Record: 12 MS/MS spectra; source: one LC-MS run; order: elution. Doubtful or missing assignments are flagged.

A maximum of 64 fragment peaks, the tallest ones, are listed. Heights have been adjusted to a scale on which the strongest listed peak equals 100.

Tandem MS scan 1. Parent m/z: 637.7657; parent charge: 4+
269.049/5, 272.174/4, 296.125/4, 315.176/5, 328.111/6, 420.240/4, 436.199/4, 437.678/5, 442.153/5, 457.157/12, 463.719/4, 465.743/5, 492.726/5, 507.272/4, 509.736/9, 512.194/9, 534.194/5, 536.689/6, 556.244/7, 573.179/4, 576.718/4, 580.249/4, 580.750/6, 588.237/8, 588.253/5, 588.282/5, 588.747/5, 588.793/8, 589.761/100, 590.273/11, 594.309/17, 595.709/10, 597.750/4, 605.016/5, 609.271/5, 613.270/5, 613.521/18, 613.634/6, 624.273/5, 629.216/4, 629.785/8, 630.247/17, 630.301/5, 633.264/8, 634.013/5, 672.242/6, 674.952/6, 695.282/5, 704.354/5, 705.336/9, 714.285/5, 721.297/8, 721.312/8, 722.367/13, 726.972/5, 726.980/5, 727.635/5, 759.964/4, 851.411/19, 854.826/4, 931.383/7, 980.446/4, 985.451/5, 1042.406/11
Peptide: RSHSDASVGSHSSTESEHGSSS[Phospho]PR
ID confidence: 0.35
Next best: RSHSDASVGSHSSTES[Phospho]EHGSSSPR (0.20); RSHSDASVGSHSSTESEHGS[Phospho]SSPR (0.15); RSHSDASVGSHSSTESEHGSS[Phospho]SPR (0.10)
Too few site-determining ions to place the modification firmly.
Precursor neutral mass: 2547.034 Da
Assignments under the best match: {"y2": 272.174, "y9²⁺": 512.194, "y10²⁺": 576.718, "y16²⁺": 854.826, "b10²⁺": 492.726, "b20³⁺": 674.952, "b18-NH3²⁺": 931.383, "precursor-H3PO4⁴⁺": 613.270, "precursor-H2O⁴⁺": 633.264}

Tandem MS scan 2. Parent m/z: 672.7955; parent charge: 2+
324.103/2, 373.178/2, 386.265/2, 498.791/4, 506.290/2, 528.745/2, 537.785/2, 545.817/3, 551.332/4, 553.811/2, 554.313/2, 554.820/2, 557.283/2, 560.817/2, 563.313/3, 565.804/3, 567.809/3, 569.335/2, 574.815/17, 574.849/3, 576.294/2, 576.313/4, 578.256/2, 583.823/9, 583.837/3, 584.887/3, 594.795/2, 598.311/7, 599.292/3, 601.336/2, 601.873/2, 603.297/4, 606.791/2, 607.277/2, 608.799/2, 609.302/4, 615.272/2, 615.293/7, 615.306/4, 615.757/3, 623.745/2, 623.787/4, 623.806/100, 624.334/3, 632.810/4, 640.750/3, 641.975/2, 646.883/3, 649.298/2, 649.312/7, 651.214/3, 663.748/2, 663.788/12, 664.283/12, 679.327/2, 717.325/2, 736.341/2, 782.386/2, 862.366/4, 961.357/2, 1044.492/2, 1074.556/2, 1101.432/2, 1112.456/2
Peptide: SRERS[Phospho]PS[Phospho]PLR
ID confidence: 0.50
Next best: S[Phospho]RERSPS[Phospho]PLR (0.35)
Too few site-determining ions to place the modification firmly.
Precursor neutral mass: 1343.576 Da
Assignments under the best match: {"y5": 649.312, "y8": 1101.432, "b3": 373.178, "y5-H3PO4": 551.332, "b5-H3PO4": 598.311, "b7-H3PO4": 862.366, "precursor-H3PO4²⁺": 623.806, "precursor-H2O²⁺": 663.788, "precursor-NH3²⁺": 664.283}

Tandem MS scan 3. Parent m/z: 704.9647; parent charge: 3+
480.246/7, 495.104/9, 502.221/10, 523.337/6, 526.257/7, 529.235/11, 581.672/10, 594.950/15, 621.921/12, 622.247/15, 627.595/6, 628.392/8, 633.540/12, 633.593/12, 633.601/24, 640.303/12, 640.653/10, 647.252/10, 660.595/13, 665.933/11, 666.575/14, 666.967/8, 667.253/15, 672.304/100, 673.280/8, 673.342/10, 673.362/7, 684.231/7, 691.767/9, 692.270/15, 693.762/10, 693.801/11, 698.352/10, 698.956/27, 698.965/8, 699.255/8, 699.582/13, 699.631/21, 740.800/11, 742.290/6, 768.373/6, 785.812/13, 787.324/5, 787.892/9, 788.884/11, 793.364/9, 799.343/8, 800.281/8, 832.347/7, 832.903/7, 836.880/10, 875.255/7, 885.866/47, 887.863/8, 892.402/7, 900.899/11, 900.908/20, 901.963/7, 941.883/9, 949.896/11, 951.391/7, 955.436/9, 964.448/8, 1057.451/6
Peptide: DVQSSLTHSSRDSY[Phospho]RS[Phospho]K
ID confidence: 0.25
Next best: DVQSSLTHSSRDS[Phospho]Y[Phospho]RSK (0.20); DVQSSLTHSSRDS[Phospho]YRS[Phospho]K (0.10); DVQSSLTHSS[Phospho]RDSY[Phospho]RSK (0.05)
Too few site-determining ions to place the modification firmly.
Precursor neutral mass: 2111.872 Da
Assignments under the best match: {"y5": 800.281, "y10²⁺": 691.767, "y11²⁺": 742.290, "y14²⁺": 885.866, "y15²⁺": 949.896, "y15³⁺": 633.601, "y13-H3PO4²⁺": 793.364, "y14-H3PO4²⁺": 836.880, "y15-H3PO4²⁺": 900.908, "precursor-H3PO4³⁺": 672.304, "precursor-H2O³⁺": 698.956, "y10²⁺ 13C": 692.270}

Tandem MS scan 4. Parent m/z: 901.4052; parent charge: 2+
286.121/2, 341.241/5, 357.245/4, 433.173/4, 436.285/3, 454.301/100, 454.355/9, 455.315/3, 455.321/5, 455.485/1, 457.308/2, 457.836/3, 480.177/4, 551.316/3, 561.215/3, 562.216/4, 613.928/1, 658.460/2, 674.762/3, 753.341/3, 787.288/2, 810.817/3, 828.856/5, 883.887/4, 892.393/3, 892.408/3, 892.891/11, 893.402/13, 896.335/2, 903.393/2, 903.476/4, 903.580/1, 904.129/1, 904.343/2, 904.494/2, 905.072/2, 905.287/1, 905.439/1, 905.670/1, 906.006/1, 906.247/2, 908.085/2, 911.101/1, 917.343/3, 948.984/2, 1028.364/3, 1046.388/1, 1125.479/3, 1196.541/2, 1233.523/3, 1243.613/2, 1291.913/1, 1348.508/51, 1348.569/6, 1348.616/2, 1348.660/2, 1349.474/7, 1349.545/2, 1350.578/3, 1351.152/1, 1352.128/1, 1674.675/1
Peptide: SSQEEVRSY[Phospho]SDPPLK
ID confidence: 0.40
Next best: SSQEEVRSYS[Phospho]DPPLK (0.10); SSQEEVRS[Phospho]YSDPPLK (0.05)
Too few site-determining ions to place the modification firmly.
Precursor neutral mass: 1800.796 Da
Assignments under the best match: {"y3": 357.245, "y4": 454.301, "b5": 561.215, "b11": 1348.508, "b11²⁺": 674.762, "y5-H2O": 551.316, "y9-NH3": 1125.479, "precursor-H2O²⁺": 892.393, "precursor-NH3²⁺": 892.891}

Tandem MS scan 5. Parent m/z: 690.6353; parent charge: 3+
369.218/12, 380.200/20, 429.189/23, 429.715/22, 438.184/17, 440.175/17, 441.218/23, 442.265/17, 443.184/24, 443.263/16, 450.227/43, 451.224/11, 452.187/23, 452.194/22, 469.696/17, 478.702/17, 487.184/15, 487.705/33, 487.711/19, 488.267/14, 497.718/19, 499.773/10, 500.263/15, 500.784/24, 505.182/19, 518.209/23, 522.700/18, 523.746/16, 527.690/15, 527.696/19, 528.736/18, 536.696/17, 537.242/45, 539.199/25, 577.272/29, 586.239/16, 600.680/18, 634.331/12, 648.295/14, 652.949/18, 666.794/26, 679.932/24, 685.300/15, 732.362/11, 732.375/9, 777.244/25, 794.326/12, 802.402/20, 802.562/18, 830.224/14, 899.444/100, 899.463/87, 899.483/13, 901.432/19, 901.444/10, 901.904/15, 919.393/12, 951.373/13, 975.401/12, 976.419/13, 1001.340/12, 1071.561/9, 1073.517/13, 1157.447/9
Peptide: RS[Phospho]SQPS[Phospho]PTAVPASDSPPTK
ID confidence: 0.45
Next best: RSS[Phospho]QPS[Phospho]PTAVPASDSPPTK (0.40)
Too few site-determining ions to place the modification firmly.
Precursor neutral mass: 2068.884 Da
Assignments under the best match: {"y4": 442.265, "y8": 802.402, "y9": 899.444, "y9²⁺": 450.227, "y13²⁺": 634.331, "b4": 539.199, "b8": 1001.340, "b9²⁺": 536.696, "b10²⁺": 586.239, "b4-H3PO4": 441.218, "b8-H3PO4²⁺": 452.187, "b9-H3PO4²⁺": 487.711, "b9-H2O²⁺": 527.690, "b10-H3PO4²⁺": 537.242}

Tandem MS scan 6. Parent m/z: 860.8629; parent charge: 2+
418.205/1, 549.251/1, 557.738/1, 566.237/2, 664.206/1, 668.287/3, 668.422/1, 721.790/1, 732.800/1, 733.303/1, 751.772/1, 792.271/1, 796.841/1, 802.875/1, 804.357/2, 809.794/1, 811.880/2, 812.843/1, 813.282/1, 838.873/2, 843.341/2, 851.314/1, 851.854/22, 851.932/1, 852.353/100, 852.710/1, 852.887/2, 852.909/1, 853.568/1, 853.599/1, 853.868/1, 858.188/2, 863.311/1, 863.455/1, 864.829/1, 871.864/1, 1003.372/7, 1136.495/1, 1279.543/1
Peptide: QQEGFKPNY[Phospho]MENR
ID confidence: 0.99
Formula: C70H106N21O26PS | Monoisotopic mass: 1719.7076 Da | Error: +2.1 ppm | Matched intensity: 80% | Bond coverage: 8 of 12 | Precursor neutral mass: 1719.711 Da | Stretches of unproven order: G4-F5, P7-N8, E11-R13
Assignments: {"y3": 418.205, "y4": 549.251, "y5": 792.271, "y7": 1003.372, "y8²⁺": 566.237, "y10²⁺": 668.287, "y11²⁺": 732.800, "y12²⁺": 796.841, "precursor-H3PO4²⁺": 811.880, "precursor-H2O²⁺": 851.854, "precursor-NH3²⁺": 852.353, "y11²⁺ 13C": 733.303}

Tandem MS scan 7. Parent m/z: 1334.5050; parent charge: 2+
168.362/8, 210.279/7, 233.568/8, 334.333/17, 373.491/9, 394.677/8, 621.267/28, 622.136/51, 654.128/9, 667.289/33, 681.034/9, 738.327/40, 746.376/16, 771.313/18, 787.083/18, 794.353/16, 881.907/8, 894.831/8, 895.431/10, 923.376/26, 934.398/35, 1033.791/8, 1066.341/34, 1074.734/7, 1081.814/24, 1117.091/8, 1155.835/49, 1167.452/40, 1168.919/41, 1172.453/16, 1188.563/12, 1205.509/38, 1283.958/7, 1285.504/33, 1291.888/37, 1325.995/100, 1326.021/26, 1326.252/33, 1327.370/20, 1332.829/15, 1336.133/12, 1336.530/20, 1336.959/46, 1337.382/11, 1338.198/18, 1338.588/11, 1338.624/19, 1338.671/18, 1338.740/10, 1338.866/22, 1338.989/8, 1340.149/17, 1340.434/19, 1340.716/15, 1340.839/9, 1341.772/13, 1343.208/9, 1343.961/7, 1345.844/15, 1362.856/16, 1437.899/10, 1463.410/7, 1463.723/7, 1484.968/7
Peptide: LSSNC[Carbamidomethyl]SGVEGDVT[Phospho]DEDEGAEM[Oxidation]SQR
ID confidence: 0.35
Next best: LSSNC[Carbamidomethyl]S[Phospho]GVEGDVTDEDEGAEM[Oxidation]SQR (0.10); LS[Phospho]SNC[Carbamidomethyl]SGVEGDVTDEDEGAEM[Oxidation]SQR (0.05); LSS[Phospho]NC[Carbamidomethyl]SGVEGDVTDEDEGAEM[Oxidation]SQR (0.05)
Too few site-determining ions to place the modification firmly.
Precursor neutral mass: 2666.995 Da
Assignments under the best match: {"y7": 794.353, "y8": 923.376, "y10": 1167.452, "b9": 934.398, "b12": 1205.509, "precursor-H3PO4²⁺": 1285.504, "precursor-NH3²⁺": 1325.995}

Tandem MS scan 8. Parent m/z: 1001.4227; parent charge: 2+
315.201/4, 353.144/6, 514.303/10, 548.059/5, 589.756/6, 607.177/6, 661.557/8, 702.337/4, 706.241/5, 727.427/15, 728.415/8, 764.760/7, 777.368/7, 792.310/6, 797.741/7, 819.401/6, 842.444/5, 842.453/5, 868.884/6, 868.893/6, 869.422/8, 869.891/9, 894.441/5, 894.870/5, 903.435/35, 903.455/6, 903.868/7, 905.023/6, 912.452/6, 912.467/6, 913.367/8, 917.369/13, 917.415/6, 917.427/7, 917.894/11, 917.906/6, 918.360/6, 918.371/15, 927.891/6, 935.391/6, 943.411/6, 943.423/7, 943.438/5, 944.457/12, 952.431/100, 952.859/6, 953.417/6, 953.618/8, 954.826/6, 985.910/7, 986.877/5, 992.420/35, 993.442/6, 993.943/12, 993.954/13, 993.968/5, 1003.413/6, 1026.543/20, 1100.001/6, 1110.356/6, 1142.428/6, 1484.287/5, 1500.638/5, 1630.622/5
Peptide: APS[Phospho]DSSLGT[Phospho]PSDGRPELR
ID confidence: 0.20
Next best: APS[Phospho]DSS[Phospho]LGTPSDGRPELR (0.15); APSDS[Phospho]S[Phospho]LGTPSDGRPELR (0.15); APS[Phospho]DS[Phospho]SLGTPSDGRPELR (0.10)
Too few site-determining ions to place the modification firmly.
Precursor neutral mass: 2000.831 Da
Assignments under the best match: {"y4": 514.303, "y6": 727.427, "y7": 842.444, "y9": 1026.543, "y16²⁺": 917.369, "y8-NH3": 912.452, "b4-H3PO4": 353.144, "b6-H2O": 607.177, "precursor-H3PO4²⁺": 952.431, "precursor-H2O²⁺": 992.420}

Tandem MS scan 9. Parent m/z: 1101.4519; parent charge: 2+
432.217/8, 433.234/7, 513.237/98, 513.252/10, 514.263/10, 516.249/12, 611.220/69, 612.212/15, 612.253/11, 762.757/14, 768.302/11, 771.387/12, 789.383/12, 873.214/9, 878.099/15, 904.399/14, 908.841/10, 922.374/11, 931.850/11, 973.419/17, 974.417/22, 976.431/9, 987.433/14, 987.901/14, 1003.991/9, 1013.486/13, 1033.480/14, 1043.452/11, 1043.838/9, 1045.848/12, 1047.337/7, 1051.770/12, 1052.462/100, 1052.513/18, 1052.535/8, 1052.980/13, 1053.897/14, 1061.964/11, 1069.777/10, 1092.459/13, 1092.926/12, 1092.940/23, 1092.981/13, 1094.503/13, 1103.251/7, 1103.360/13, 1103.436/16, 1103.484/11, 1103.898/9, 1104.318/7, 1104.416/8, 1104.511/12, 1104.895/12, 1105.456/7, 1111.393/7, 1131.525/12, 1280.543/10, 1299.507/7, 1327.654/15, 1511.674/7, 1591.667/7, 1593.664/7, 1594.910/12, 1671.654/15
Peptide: SRDAT[Phospho]PPVS[Phospho]PINMEDQER
ID confidence: 0.75
Next best: S[Phospho]RDATPPVS[Phospho]PINMEDQER (0.15)
Too few site-determining ions to place the modification firmly.
Precursor neutral mass: 2200.889 Da
Assignments under the best match: {"y3": 432.217, "y9": 1131.525, "y13": 1591.667, "y15²⁺": 922.374, "b5": 611.220, "b8": 904.399, "b5-H3PO4": 513.237, "b9-H3PO4": 973.419, "precursor-H3PO4²⁺": 1052.462, "precursor-H2O²⁺": 1092.459, "precursor-NH3²⁺": 1092.940}

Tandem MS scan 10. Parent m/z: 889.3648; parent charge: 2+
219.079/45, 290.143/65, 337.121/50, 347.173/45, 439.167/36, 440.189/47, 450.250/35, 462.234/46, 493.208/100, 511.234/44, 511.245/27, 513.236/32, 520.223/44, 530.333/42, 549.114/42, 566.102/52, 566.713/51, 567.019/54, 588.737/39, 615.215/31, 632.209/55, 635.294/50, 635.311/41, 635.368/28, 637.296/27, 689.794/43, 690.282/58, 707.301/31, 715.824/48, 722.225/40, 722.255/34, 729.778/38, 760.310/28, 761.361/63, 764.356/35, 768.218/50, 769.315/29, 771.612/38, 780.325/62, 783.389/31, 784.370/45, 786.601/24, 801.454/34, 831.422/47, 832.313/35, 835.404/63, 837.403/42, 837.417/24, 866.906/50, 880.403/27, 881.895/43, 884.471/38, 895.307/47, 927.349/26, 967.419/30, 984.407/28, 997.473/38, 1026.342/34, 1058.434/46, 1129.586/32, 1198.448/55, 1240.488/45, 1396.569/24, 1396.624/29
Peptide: SMYGVY[Phospho]NTFTTEER
ID confidence: 0.99
Formula: C74H109N18O29PS | Monoisotopic mass: 1776.7066 Da | Error: +4.7 ppm | Matched intensity: 20% | Bond coverage: 7 of 13 | Precursor neutral mass: 1776.715 Da | Stretches of unproven order: S1-M2, T8-F9, T10-R14
Assignments: {"y5": 635.294, "y8": 997.473, "y9": 1240.488, "y11": 1396.569, "y12²⁺": 780.325, "b2": 219.079, "b4": 439.167, "b7": 895.307, "y6-H2O": 764.356, "y11-H2O²⁺": 689.794, "y11-NH3²⁺": 690.282, "b5-H2O": 520.223}

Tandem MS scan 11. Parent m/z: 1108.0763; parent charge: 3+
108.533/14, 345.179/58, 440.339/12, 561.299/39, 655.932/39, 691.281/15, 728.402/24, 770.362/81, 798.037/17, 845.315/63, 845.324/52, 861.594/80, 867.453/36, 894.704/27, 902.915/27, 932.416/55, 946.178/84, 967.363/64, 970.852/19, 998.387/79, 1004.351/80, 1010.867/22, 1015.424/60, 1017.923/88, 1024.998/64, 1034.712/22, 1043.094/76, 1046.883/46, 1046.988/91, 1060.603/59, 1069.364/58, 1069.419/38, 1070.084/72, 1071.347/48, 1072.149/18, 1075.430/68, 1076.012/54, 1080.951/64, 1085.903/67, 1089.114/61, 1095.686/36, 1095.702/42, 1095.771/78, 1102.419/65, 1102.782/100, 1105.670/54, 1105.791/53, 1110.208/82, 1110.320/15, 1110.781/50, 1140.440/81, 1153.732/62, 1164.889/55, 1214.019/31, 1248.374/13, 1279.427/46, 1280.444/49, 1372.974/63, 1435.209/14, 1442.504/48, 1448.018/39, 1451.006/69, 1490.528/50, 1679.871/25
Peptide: STGVSFWTQDSDENEQEQQS[Phospho]DTEEGS[Phospho]NK
ID confidence: 0.35
Next best: STGVSFWTQDSDENEQEQQSDT[Phospho]EEGS[Phospho]NK (0.10); STGVSFWTQDSDENEQEQQS[Phospho]DT[Phospho]EEGSNK (0.05)
Too few site-determining ions to place the modification firmly.
Precursor neutral mass: 3321.207 Da
Assignments under the best match: {"y19²⁺": 1164.889, "y21²⁺": 1279.427, "b4": 345.179, "precursor-H3PO4³⁺": 1075.430, "precursor-NH3³⁺": 1102.419}

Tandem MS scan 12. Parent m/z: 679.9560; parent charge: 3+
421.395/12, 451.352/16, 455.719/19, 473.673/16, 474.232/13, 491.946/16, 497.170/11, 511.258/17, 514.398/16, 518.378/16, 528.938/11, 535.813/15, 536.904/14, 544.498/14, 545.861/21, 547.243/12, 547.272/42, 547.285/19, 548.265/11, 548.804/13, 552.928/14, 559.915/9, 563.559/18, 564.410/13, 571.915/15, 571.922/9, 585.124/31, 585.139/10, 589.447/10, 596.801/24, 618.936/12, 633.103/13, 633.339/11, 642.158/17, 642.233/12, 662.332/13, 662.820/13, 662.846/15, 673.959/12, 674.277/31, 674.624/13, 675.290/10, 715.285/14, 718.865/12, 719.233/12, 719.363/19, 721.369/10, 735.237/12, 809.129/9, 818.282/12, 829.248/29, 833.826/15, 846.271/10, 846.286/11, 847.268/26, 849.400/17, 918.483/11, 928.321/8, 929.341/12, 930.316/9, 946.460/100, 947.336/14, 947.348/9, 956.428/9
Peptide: QDY[Phospho]DLMVFPESDSQKR
ID confidence: 0.90
Formula: C84H129N22O33PS | Monoisotopic mass: 2036.8551 Da | Error: -4.4 ppm | Matched intensity: 36% | Bond coverage: 7 of 15 | Precursor neutral mass: 2036.846 Da | Stretches of unproven order: Q1-D4, E10-S11, D12-R16
Assignments: {"y5": 633.339, "y7": 849.400, "y8": 946.460, "y9²⁺": 547.272, "y10²⁺": 596.801, "y11²⁺": 662.332, "y12²⁺": 718.865, "b6": 846.271, "b4-NH3": 585.124, "b6-NH3": 829.248, "b7-NH3": 928.321, "a6": 818.282, "precursor-H2O³⁺": 673.959, "precursor-NH3³⁺": 674.277, "y12²⁺ 13C": 719.363}

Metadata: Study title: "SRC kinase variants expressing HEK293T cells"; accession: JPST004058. Species: Homo sapiens. The digestion used trypsin.